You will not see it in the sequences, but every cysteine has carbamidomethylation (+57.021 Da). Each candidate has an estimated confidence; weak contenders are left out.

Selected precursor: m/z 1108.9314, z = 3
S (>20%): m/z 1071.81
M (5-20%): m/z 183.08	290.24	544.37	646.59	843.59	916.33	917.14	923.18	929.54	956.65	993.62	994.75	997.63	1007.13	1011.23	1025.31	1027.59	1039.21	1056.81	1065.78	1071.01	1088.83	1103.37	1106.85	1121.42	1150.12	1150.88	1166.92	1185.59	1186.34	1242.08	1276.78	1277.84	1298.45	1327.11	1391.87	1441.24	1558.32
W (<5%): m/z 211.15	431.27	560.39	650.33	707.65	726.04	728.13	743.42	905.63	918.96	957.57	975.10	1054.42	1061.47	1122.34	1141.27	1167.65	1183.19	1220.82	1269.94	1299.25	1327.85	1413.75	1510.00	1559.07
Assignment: IPPHVEGLIAGTPEGGTVDAHGILPFYAGLVAR, almost certain
PTMs: none
Elemental formula: C153H238N40O43
Error: +1.7 ppm
Share of listed intensity explained: 39%
Cleavages seen: 11 of 32
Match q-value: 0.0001
Protein match: Histidine phosphotransferase (KEC54_08820, A0A1P8QWJ2)
Residues the ladder does not order: I1-P2, P3-V5, E6-G7, I9-A10, P13-A20, G22-I23, P25-R33
Explained peaks: 993.62 -> y(9) | 1106.85 -> y(10) | 1276.78 -> y(12) | 1413.75 -> y(13) | 707.65 -> y(13) 2+ | 1071.01 -> y(21) 2+ | 1121.42 -> y(22) 2+ | 1242.08 -> y(25) 2+ | 1298.45 -> y(26) 2+ | 1558.32 -> y(31) 2+ | 1039.21 -> y(31) 3+ | 211.15 -> b(2) | 544.37 -> b(5) | 843.59 -> b(8) | 1027.59 -> b(10) | 1025.31 -> b(21) 2+ | 1166.92 -> b(24) 2+ | 290.24 -> b(3)-H2O | 1167.65 -> b(12)-H2O | 1185.59 -> b(12) or y(24) 2+ | 1103.37 -> precursor-H2O 3+ | 994.75 -> y(9) isotope

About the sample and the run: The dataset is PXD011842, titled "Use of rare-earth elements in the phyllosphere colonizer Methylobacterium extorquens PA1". Sample from Methylorubrum extorquens PA1. Conditions of this sample: strain: PA1; material: bacterial cells. Proteins were cut into peptides with trypsin. Data were collected with HCD fragmentation on Orbitrap Fusion. Fragments were measured at unit resolution, so match them within 0.5 m/z.